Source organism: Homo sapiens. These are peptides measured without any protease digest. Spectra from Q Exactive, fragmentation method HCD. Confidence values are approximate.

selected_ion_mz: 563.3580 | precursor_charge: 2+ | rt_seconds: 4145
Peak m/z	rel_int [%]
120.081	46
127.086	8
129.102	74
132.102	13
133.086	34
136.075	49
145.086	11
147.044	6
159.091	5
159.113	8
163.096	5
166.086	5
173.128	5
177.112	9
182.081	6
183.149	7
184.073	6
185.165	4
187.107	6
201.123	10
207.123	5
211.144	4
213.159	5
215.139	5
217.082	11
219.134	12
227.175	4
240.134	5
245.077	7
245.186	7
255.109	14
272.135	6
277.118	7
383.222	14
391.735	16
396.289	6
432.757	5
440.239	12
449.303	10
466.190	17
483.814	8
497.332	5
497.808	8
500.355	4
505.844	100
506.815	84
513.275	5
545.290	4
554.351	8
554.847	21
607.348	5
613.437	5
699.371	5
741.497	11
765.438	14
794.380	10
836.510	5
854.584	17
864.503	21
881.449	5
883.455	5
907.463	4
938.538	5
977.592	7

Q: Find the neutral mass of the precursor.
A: Multiplying (m/z − 1.00728) by 2 gives a neutral mass of 1124.701 Da.

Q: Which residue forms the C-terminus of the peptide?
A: L/I = leucine or isoleucine.

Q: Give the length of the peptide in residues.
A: The peptide has 9 residues.

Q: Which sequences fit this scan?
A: DRLQLRVLL, probability 99%

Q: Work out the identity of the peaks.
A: y1 at 132.102, y2 at 245.186, y4 at 500.355, y5 at 613.437, y6 at 741.497, y7 at 854.584, y8(2+) at 505.844, b2 at 272.135, b4 at 513.275, b6(2+) at 391.735, b8(2+) at 497.808, y2-18 at 227.175, y8-17(2+) at 497.332, b2-17 at 255.109, b6-17 at 765.438, b6-17(2+) at 383.222, b7-17 at 864.503, b7-17(2+) at 432.757, b8-17 at 977.592, prec-18(2+) at 554.351, prec-17(2+) at 554.847